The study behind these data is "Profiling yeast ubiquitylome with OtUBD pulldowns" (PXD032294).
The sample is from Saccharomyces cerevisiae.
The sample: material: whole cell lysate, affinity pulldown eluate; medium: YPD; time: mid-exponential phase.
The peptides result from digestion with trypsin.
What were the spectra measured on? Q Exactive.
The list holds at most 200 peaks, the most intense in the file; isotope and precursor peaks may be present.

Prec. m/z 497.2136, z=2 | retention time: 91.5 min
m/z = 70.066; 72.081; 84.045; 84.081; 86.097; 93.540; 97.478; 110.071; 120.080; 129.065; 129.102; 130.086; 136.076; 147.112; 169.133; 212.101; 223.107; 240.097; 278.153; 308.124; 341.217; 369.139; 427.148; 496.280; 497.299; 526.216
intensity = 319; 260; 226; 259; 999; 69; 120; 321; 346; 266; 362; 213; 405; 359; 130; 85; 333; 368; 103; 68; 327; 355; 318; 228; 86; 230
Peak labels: 240.10 [b2] | 129.10 [y1-H2O] | 147.11 [y1] | 369.14 [b3] | 427.15 [y3] | 72.08 [immonium V] | 84.08 [immonium K-NH3] | 526.22 [y4] | 84.05 [a1] | 130.09 [y1-NH3] | 278.15 [y2] | 212.10 [a2]
Putative peptide: [-17.0265]-QQEVVC[+45.9877]MK, 99%
Modifications: cyclisation to pyroglutamate on the N-terminus and methylthio (MMTS) blocking on C6; Chemical formula: C40H68N10O13S3; Monoisotopic mass: 992.4129 Da; Bond coverage: 6 of 7; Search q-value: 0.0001; Species: Saccharomyces cerevisiae; Neutral mass: 992.413 Da; Stretches of unproven order: Q1-Q2